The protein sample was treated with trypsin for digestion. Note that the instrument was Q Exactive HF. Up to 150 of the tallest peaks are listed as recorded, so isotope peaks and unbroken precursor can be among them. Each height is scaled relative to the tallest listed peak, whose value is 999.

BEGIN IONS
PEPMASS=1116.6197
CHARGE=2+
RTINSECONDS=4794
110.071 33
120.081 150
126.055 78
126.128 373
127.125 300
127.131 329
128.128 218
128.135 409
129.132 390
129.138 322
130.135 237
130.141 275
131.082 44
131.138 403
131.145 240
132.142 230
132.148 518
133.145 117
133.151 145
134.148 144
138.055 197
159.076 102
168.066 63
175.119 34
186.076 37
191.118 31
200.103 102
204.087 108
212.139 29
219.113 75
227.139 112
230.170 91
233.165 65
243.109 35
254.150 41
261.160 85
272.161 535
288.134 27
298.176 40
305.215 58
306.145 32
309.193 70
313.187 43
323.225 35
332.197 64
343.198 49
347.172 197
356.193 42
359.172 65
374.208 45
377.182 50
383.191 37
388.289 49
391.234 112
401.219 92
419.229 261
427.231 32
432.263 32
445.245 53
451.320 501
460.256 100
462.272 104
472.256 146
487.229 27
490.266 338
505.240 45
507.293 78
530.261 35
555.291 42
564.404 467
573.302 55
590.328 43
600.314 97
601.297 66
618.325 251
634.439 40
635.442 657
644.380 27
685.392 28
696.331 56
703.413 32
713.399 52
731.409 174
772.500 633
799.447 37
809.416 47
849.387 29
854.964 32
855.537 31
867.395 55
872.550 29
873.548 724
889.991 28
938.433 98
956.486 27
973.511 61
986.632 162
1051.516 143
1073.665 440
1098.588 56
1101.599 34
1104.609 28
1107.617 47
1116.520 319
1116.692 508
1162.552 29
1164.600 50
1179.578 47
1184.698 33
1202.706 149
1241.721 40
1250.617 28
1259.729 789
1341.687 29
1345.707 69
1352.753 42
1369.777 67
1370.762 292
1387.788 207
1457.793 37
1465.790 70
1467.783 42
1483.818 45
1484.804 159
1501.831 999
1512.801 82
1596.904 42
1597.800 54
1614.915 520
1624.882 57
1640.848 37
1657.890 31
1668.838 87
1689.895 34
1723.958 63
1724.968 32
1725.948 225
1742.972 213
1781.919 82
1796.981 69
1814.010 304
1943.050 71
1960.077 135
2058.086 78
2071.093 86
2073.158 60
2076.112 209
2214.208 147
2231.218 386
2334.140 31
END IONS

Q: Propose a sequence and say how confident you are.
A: SALFAQINQGESITHALK[+304.2071], probability 99%

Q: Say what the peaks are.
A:
ion	m/z
y11	1501.83
y9	1259.73
y5	873.55
y3	635.44
y4	772.50
b3	272.16
y12	1614.92
reporter	132.15
y1	451.32
y2	564.40
y7	1073.67
reporter	128.14
reporter	131.14
reporter	129.13
reporter	126.13
b5	490.27
reporter	127.13
reporter	129.14
y14	1814.01
reporter	127.13
y10-NH3	1370.76
reporter	130.14
b4	419.23
b6	618.33
reporter	131.15
reporter	130.14
reporter	132.14
y13-NH3	1725.95
reporter	128.13
y13	1742.97
y10	1387.79
int(FAQ)	347.17
b7	731.41
y6	986.63
y11-NH3	1484.80
imm. F	120.08
y8	1202.71
b5-H2O	472.26
reporter	133.15
reporter	134.15
reporter	133.15
a4	391.23
a5	462.27
int(AQ)	200.10
b2	159.08
int(LFAQ)	460.26
b6-H2O	600.31
b4-H2O	401.22
b16	1668.84
int(LF)	261.16
b17	1781.92
int(FA)	219.11
y14-NH3	1796.98
y10-H2O	1369.78
b6-NH3	601.30
int(LF-CO)	233.17
int(ALF)	332.20
b9	973.51
whole tag	305.22
b15	1597.80
b7-H2O	713.40
precursor-H2O 2+	1107.62
y11-H2O	1483.82
int(AQI)	313.19
a6	590.33
y12-H2O	1596.90
int(QIN)	356.19
b3-H2O	254.15
y9-H2O	1241.72
a16	1640.85
y12-NH3 2+	799.45
int(NQ)	243.11
imm. H	110.07
y8-H2O	1184.70
int(AQIN)	427.23
a7	703.41
y5-H2O	855.54
int(FA-CO)	191.12
b13-H2O	1341.69
y10-H2O 2+	685.39
b9-NH3	956.49

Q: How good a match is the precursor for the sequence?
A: The deviation from the calculated m/z of 1116.6190 is +0.6 ppm.

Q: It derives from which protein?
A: Adenylyl cyclase-associated protein 1 (Cap1, Q08163), residues 254 to 271.